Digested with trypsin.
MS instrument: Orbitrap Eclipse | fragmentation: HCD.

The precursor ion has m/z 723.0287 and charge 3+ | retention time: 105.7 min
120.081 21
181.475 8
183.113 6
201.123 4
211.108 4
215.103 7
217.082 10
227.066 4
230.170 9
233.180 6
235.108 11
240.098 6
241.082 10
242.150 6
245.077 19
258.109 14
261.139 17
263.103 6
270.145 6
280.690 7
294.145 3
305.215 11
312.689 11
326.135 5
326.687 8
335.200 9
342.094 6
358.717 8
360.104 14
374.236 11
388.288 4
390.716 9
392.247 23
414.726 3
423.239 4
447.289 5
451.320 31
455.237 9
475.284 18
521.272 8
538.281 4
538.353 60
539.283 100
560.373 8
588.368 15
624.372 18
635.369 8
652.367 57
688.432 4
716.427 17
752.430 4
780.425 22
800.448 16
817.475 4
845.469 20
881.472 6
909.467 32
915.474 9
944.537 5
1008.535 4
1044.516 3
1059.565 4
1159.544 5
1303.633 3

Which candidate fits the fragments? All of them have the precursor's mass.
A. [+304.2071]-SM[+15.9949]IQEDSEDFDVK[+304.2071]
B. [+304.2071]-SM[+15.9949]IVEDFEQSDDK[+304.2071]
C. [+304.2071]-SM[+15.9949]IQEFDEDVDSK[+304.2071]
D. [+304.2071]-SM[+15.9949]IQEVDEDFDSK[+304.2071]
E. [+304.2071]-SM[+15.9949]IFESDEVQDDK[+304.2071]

Answer: D
b and y ion matches: 6 for A, 4 for B, 7 for C, 12 for D and 4 for E.

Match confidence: confident, 99%
Fragment assignments: y1 = 451.32; y2 = 538.35; y4 = 800.45; y5 = 915.47; y6 = 1044.52; y7 = 1159.54; b1 = 392.25; b2 = 539.28; b3 = 652.37; b4 = 780.43; b5 = 909.47; b6 = 1008.54; y3-H2O = 635.37; b2-CH4SO = 475.28; b2-H2O = 521.27; b3-CH4SO = 588.37; b4-CH4SO = 716.43; b5-CH4SO = 845.47; b6-CH4SO = 944.54; b7-CH4SO = 1059.57; b9-CH4SO = 1303.63; a3 = 624.37; a4 = 752.43; a5 = 881.47; internal-VD = 215.10; internal-DE-CO = 217.08; internal-DE-H2O = 227.07; internal-DF-CO = 235.11; internal-QE-H2O = 240.10; internal-IQ = 242.15; internal-DE = 245.08; internal-QE = 258.11; internal-DF = 263.10; internal-DED-H2O = 342.09; internal-DED = 360.10; imm F = 120.08; cleaved tag = 305.22